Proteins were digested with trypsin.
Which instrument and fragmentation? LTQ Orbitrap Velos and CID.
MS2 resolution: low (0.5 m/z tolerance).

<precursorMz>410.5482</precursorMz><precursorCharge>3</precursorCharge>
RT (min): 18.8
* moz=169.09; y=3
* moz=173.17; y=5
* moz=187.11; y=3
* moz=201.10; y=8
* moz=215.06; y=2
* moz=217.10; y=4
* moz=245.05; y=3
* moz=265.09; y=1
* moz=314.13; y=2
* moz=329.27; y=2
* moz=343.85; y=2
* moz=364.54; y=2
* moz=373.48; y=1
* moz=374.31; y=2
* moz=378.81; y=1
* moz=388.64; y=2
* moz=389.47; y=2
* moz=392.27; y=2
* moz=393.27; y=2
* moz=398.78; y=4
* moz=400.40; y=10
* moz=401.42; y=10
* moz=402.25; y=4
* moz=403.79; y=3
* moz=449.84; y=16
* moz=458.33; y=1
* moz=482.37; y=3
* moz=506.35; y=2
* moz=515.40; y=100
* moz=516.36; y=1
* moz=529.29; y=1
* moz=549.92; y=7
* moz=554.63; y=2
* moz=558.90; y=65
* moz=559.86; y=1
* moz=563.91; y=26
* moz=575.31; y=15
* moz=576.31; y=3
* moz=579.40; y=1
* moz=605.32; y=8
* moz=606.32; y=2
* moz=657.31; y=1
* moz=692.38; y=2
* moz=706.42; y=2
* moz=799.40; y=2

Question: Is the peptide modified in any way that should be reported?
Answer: Nope.

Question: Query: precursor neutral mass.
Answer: It is 1228.623 Da, since (m/z − 1.00728) × 3 gives that value.

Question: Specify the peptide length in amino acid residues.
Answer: It contains 13 residues.

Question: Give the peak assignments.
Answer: 400.40 y9++, 449.84 y10++, 515.40 y11++, 558.90 y12++, 201.10 b2, 549.92 y12-H2O++, 314.13 b3-H2O, 173.17 a2

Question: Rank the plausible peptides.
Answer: LSMVAAGAASSHK [high, 99%]

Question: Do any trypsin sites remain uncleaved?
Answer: No.

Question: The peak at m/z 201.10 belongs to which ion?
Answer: m/z: 201.10 | Ion: b2 | Description: the first 2 residues (LS), charge 1+